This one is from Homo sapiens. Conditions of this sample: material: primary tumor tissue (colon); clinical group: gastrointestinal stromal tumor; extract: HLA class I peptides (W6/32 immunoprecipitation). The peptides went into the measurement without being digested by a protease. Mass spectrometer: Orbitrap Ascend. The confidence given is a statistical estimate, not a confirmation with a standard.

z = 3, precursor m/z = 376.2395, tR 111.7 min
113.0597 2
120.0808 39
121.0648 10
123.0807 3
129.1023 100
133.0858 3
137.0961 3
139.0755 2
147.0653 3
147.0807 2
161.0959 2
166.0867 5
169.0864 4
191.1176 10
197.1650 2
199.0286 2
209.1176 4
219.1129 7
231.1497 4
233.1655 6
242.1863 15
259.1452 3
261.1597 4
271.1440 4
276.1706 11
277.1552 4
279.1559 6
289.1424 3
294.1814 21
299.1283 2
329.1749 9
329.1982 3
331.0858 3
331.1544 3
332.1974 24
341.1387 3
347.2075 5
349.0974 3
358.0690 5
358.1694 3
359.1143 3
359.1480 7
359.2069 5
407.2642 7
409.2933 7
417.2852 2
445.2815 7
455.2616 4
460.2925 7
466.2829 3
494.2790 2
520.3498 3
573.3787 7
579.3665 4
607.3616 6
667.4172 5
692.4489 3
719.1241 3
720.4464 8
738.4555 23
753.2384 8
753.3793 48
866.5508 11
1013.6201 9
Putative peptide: IFKAFLLKF
Confidence: 0.99
Also possible: none close
Modifications: none
Elemental formula: C60H91N11O10
Calculated monoisotopic mass: 1125.6950 Da
Error: +1.4 ppm
Source protein: Anoctamin-1 (ANO1, Q5XXA6)
Protein positions: 607-615
Organism: Homo sapiens
Observed mass: 1125.697 Da
Order not fixed by the main ion series: none
Annotation: 166.0867 = y1, 294.1814 = y2, 407.2642 = y3, 520.3498 = y4, 667.4172 = y5, 738.4555 = y6, 866.5508 = y7, 1013.6201 = y8, 261.1597 = b2, 460.2925 = b4, 607.3616 = b5, 720.4464 = b6, 276.1706 = y2-H2O, 277.1552 = y2-NH3, 233.1655 = a2, 579.3665 = a5, 692.4489 = a6, 332.1974 = internal AFL, 347.2075 = internal FKA, 445.2815 = internal AFLL, 494.2790 = internal FKAF, 120.0808 = Imm-F